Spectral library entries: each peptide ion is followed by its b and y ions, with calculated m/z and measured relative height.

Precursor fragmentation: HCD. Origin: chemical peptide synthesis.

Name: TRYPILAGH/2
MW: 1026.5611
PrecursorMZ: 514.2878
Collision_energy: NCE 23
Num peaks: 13
156.077 88 y1
213.098 46 y2
258.156 6 b2
284.135 26 y3
397.219 12 y4
421.219 4 b3
436.753 2 b8²⁺
607.356 7 y6
631.356 13 b5
744.440 32 b6
770.420 8 y7
815.477 46 b7
872.499 100 b8

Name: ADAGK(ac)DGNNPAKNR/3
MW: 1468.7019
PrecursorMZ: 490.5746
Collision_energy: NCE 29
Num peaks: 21
175.119 4 y1
187.071 39 b2
258.108 7 b3
289.162 11 y2
293.177 8 y5²⁺
315.130 2 b4
350.198 3 y6²⁺
407.220 2 y7²⁺
417.257 8 y3
435.731 37 y8²⁺
485.235 7 b5
488.294 5 y4
493.244 90 y9²⁺
578.297 36 y10²⁺
585.347 29 y5
606.808 100 y11²⁺
642.326 74 y12²⁺
699.840 23 y13²⁺
813.433 3 y7
870.454 11 y8
985.481 11 y9

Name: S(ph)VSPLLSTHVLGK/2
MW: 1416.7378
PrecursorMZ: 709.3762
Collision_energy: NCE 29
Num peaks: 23
147.113 5 y1
204.134 23 y2
267.074 14 b2
317.218 20 y3
354.106 21 b3
416.287 6 y4
451.159 2 b4
484.300 2 y9²⁺
532.827 100 y10²⁺
553.346 7 y5
564.243 5 b5
576.343 72 y11²⁺
625.877 2 y12²⁺
654.393 10 y6
677.327 2 b6
741.425 45 y7
854.509 34 y8
967.594 14 y9
1002.466 1 b9
1064.646 58 y10
1101.534 3 b10
1151.678 8 y11
1214.618 4 b11

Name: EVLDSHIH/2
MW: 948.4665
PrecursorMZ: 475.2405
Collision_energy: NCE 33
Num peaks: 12
156.077 51 y1
229.118 57 b2
247.130 9 y4²⁺
269.161 38 y2
304.643 14 y5²⁺
361.185 33 y6²⁺
406.220 22 y3
457.229 6 b4
493.252 62 y4
608.279 100 y5
721.363 91 y6
794.404 3 b7